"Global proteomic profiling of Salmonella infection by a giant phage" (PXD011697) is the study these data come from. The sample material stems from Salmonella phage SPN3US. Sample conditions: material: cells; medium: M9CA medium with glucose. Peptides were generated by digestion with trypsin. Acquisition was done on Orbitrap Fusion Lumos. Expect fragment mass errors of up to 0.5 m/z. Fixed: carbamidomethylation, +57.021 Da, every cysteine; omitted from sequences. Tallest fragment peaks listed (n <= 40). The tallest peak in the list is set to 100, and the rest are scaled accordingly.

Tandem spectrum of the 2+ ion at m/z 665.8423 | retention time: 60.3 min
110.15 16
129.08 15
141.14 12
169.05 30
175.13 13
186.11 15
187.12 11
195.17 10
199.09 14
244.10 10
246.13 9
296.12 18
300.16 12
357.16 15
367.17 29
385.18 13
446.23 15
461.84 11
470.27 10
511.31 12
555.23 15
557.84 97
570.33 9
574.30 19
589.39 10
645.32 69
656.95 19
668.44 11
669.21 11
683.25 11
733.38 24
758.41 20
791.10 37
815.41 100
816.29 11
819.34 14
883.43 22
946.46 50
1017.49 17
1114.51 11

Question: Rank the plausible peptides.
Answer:
  ESPAMGIAQSIAR | 0.99

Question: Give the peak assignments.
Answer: 175.13 y1; 246.13 y2; 446.23 y4; 574.30 y5; 645.32 y6; 758.41 y7; 815.41 y8; 946.46 y9; 1017.49 y10; 1114.51 y11; 557.84 y11++; 385.18 b4; 199.09 b2-H2O; 296.12 b3-H2O; 367.17 b4-H2O; 555.23 b6-H2O; 357.16 a4; 656.95 parent-H2O++; 816.29 y8 isotope

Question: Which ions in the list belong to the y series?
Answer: y1, y2, y4, y5, y6, y7, y8, y9, y10 and y11.

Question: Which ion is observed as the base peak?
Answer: You are looking at y8 at m/z 815.41, which corresponds to the last 8 residues (GIAQSIAR), charge 1+.

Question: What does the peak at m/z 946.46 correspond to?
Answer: m/z 946.46 is due to y9, that is, the last 9 residues (MGIAQSIAR), charge 1+.